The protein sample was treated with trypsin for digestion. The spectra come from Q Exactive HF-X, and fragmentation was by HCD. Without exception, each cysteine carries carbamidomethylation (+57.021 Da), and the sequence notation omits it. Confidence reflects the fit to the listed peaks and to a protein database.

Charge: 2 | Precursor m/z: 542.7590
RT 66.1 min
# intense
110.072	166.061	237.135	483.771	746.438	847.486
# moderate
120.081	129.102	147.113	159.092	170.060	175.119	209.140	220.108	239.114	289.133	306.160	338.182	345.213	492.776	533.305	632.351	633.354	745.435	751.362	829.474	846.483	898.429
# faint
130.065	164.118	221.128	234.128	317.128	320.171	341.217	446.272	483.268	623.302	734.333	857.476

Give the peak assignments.
147.113: y1 | 345.213: y3 | 623.302: y5 | 751.362: y6 | 898.429: y7 | 129.102: y1-H2O | 734.333: y6-NH3 | 306.160: a2 | 120.081: imm(F) | 159.092: imm(W)

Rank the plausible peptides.
WFQYDPTK
Confidence in the match: 99%
Alternatives: none in contention
Likely interfering peptide: VHTLWSALR [z=2] - 175.119: y1 | 237.135: b2 | 338.182: b3 | 446.272: y4 | 632.351: y5 | 745.435: y6 | 846.483: y7